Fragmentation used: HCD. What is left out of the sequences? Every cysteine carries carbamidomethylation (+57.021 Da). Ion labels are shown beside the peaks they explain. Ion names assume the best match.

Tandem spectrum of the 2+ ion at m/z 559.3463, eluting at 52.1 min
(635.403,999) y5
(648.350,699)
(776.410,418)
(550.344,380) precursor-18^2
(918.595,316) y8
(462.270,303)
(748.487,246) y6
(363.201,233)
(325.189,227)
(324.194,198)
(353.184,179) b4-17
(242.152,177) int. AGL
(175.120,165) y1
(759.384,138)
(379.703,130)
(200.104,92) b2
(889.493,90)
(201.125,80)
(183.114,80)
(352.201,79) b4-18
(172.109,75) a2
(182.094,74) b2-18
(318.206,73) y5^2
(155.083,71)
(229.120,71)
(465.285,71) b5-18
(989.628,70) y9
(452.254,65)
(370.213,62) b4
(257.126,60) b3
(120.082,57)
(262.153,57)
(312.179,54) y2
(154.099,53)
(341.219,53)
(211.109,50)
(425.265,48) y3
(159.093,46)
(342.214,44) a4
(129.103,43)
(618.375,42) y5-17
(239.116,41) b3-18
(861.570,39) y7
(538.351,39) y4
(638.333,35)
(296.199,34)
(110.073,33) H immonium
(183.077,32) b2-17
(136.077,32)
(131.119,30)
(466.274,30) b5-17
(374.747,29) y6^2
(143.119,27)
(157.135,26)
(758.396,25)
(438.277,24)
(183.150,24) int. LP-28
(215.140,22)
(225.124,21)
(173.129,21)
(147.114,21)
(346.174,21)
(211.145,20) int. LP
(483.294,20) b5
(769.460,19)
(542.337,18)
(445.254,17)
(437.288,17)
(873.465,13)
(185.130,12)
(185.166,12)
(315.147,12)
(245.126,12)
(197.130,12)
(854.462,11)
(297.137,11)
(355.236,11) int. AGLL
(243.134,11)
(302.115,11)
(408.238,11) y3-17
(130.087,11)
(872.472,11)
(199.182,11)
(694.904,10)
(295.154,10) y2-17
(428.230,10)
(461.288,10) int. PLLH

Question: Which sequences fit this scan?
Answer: QAGLLPLLHR
How sure: very strong
Could also be: -